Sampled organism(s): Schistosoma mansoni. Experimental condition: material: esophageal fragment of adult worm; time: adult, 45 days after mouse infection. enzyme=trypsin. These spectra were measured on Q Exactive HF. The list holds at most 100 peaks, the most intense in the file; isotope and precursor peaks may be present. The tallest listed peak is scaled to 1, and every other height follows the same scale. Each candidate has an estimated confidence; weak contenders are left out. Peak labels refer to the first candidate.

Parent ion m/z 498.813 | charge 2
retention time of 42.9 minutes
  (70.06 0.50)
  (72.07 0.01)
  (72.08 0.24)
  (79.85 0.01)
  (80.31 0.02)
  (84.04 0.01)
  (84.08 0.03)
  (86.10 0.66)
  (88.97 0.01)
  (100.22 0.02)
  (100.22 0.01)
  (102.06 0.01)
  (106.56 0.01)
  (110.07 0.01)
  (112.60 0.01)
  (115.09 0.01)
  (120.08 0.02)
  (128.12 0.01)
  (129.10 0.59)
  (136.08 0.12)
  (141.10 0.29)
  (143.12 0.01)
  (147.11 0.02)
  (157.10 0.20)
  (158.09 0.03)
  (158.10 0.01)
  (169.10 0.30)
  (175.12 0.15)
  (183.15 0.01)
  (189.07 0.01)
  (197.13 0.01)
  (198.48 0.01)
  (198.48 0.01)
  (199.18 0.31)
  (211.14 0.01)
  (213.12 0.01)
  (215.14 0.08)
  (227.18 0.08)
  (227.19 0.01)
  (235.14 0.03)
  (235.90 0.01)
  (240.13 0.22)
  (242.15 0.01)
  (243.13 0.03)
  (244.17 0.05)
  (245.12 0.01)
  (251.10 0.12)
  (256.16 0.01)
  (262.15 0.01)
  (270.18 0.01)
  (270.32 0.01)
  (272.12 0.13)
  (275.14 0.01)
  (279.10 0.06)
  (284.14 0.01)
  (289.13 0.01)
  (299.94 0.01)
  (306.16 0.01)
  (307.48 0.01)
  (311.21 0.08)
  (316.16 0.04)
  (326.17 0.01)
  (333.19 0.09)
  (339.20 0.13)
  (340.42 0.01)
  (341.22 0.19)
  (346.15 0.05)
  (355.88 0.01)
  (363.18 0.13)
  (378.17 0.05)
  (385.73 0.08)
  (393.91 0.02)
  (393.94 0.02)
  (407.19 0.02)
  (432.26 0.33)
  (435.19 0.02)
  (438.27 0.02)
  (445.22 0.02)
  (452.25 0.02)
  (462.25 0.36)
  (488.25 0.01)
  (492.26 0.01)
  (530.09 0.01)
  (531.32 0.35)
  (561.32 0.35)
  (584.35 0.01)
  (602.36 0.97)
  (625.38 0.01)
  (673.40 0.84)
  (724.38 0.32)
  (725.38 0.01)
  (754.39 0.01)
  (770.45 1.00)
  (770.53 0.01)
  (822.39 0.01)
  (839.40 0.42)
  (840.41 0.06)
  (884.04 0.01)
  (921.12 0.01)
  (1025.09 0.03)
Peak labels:
y1 +R 175.12
y2 +S 262.15
y3 +A 333.19
y4 +V 432.26
y5 +V 531.32
y6 +A 602.36
y7 +A 673.40
y8 +P 770.45
y8++ 385.73
b2 +LL 227.18
y1-NH3 158.09
y2-NH3 245.12
y3-NH3 316.16
y6-H2O 584.35
a2 199.18
internal PA-CO 141.10
internal PA 169.10
internal LP-CO 183.15
internal LP 211.14
internal PAA 240.13
internal AAV 242.15
internal AVV 270.18
internal PAAV 339.20
internal AAVV 341.22
internal PAAVV 438.27
imm. P 70.06
imm. V 72.08
imm. L/I 86.10
Sequences that fit:
- LLPAAVVASR (0.99)
Elemental formula: C45H81N13O12
Theoretical neutral mass: 995.6128 Da
Matched intensity: 64%
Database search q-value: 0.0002
Neutral mass: 995.611 Da
Residues the ladder does not order: none
Further peaks fit a co-eluting peptide: GVDYVVGMR, 2+, precursor 498.25. Ions: b2 157.10, b3 272.12, y2 306.16, y3 363.18, b4 435.19, y4 462.25, y5 561.32, y6 724.38, y7 839.40